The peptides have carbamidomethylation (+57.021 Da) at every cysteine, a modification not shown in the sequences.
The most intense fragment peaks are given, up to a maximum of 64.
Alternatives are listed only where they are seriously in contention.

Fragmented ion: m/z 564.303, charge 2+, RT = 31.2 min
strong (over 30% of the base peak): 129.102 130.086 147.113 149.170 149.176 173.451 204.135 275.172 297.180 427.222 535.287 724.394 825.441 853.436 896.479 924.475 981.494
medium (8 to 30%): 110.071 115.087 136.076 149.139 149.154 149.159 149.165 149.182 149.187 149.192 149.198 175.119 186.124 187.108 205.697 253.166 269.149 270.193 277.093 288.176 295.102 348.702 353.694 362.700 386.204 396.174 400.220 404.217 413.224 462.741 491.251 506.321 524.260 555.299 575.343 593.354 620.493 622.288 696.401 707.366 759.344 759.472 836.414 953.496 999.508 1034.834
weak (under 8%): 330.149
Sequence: IRVHSMEAGK
Match confidence: secure, 99%
PTMs: none | Elemental formula: C47H82N16O14S | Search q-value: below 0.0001 | Protein: Adenylosuccinate lyase (purB, D5RBX9) | Location: 396-405 | Taxon: Fusobacterium nucleatum | Measured neutral mass: 1126.591 Da
Annotation:
- 110.07: imm H
- 129.10: y(1)-H2O
- 130.09: y(1)-NH3
- 147.11: y(1)
- 186.12: y(2)-H2O
- 187.11: y(2)-NH3
- 204.14: y(2)
- 253.17: b(2)-NH3
- 270.19: b(2)
- 275.17: y(3)
- 288.18: b(5)-H2O^2
- 297.18: b(5)^2
- 353.69: b(6)-H2O^2
- 362.70: b(6)^2
- 386.20: y(4)-H2O
- 404.22: y(4)
- 427.22: b(7)^2
- 462.74: b(8)^2
- 491.25: b(9)^2
- 506.32: b(4)
- 555.30: parent-H2O^2
- 575.34: b(5)-H2O
- 593.35: b(5)
- 622.29: y(6)
- 696.40: a(6)
- 707.37: b(6)-NH3
- 724.39: b(6)
- 759.34: y(7)
- 825.44: a(7)
- 836.41: b(7)-NH3
- 853.44: b(7)
- 896.48: a(8)
- 924.48: b(8)
- 953.50: a(9)
- 981.49: b(9)

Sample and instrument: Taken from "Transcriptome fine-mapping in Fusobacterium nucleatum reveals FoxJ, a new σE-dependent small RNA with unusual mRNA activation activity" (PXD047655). Sample organism: Fusobacterium nucleatum subsp. nucleatum ATCC 23726. Recorded for this sample: strain: ATCC 23726; material: cells; genome: NZ_CP028109.1. The proteins underwent trypsin digestion. Precursors were fragmented using HCD; instrument: Orbitrap Fusion.